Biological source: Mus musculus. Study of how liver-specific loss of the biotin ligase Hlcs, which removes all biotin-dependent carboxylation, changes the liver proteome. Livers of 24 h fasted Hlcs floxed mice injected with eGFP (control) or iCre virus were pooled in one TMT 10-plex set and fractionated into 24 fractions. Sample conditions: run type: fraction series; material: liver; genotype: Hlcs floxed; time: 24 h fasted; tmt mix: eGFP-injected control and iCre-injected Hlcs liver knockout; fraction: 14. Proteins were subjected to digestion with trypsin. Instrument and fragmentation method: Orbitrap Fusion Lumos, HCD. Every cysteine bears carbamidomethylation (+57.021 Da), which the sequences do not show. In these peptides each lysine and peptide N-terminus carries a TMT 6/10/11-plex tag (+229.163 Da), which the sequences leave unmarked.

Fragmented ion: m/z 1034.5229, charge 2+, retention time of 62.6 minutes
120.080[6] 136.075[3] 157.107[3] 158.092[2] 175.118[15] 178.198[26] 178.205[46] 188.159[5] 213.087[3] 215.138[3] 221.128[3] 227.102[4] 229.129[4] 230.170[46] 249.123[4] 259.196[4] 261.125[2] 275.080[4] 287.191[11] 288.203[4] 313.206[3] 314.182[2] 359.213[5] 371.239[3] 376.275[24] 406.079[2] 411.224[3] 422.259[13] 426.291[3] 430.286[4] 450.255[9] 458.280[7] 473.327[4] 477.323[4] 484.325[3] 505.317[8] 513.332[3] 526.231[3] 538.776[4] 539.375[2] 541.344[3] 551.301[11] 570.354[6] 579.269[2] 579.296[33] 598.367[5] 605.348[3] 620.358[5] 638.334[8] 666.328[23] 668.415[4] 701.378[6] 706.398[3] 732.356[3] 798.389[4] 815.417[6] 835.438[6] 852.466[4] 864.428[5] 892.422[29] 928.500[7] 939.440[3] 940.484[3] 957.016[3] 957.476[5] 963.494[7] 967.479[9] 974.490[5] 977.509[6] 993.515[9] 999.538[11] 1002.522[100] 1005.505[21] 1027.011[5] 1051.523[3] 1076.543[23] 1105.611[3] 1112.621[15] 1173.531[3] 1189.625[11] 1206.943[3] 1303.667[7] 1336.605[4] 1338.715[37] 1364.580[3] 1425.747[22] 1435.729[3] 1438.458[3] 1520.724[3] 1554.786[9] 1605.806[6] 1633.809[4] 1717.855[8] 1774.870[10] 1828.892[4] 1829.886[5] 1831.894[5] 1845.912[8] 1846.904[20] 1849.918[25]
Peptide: GYESPEIALNCGIM(ox)LR
Confidence: 0.99
Mods: oxidation on M14; Molecular formula: C86[13C]4H147N22[15N]O28S2; Theoretical neutral mass: 2067.0332 Da; Mass error: -0.9 ppm; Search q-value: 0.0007; Species: Mus musculus; Precursor neutral mass: 2067.031 Da; Order taken from the database: P5-E6
Fragment ions:
y1+: 175.12
y2+: 288.20
y5+: 605.35
b1+: 287.19
b2+: 450.26
b3+: 579.30
b4+: 666.33
b6+: 892.42
b7+: 1005.51
b8+: 1076.54
b9+: 1189.63
b10+: 1303.67
b12+: 1520.72
b13+: 1633.81
y1-H2O+: 157.11
y1-NH3+: 158.09
y3-CH4SO+: 371.24
y4-CH4SO+: 484.33
y5-CH4SO+: 541.34
y6-CH4SO+: 701.38
y7-CH4SO+: 815.42
y8-CH4SO+: 928.50
y9-CH4SO+: 999.54
y10-CH4SO+: 1112.62
y12-CH4SO+: 1338.72
y13-CH4SO+: 1425.75
y14-CH4SO+: 1554.79
y15-CH4SO+: 1717.86
a1+: 259.20
a2+: 422.26
a3+: 551.30
a4+: 638.33
a6+: 864.43
a7+: 977.51
a13+: 1605.81
precursor-CH4SO++: 1002.52
int(PEIA): 411.22
imm. Y: 136.08
whole tag: 230.17